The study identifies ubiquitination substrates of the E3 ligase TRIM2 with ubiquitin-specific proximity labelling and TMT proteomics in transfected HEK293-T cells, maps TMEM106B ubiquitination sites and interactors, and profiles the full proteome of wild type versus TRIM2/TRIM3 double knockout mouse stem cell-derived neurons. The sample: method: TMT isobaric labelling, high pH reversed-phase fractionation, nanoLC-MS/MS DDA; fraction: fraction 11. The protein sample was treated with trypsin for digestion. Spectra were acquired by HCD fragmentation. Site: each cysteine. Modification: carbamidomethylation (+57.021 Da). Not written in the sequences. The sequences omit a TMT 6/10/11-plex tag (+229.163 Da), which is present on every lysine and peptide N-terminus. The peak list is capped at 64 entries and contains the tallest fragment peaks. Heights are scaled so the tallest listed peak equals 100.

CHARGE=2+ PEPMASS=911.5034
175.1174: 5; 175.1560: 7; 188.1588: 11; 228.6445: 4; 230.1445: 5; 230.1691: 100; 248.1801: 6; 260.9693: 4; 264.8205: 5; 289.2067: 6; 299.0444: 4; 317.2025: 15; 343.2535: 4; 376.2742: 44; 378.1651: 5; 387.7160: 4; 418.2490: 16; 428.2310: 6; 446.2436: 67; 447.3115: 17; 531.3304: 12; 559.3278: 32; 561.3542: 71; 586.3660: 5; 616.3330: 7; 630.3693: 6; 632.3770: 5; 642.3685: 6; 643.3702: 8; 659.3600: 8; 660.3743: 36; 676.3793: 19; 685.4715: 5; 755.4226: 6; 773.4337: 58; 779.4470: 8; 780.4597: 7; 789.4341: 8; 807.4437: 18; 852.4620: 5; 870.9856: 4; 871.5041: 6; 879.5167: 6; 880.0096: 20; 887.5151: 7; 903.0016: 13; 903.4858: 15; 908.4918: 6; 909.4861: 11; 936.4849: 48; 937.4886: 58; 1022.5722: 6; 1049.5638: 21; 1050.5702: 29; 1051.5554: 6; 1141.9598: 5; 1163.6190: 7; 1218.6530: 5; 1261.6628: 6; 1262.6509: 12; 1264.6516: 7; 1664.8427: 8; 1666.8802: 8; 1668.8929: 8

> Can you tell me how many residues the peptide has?
12 residues in total.

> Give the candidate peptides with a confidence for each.
SEITFELPDNAK
Match probability: 0.99
Other possibilities: none found

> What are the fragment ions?
- 230.17: whole tag
- 561.35: y3
- 446.24: b2
- 773.43: y5
- 936.48: b6
- 376.27: y1
- 660.37: b4
- 559.33: b3
- 1049.56: b7
- 676.38: y4
- 807.44: b5
- 447.31: y2
- 418.25: a2
- 317.20: b1
- 531.33: a3
- 659.36: y4-17
- 789.43: b5-18
- 779.45: a5
- 289.21: a1
- 908.49: a6
- 755.42: y5-18
- 428.23: b2-18
- 642.37: b4-18
- 632.38: a4
- 378.17: int. TFE

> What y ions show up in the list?
y1, y2, y3, y4 and y5.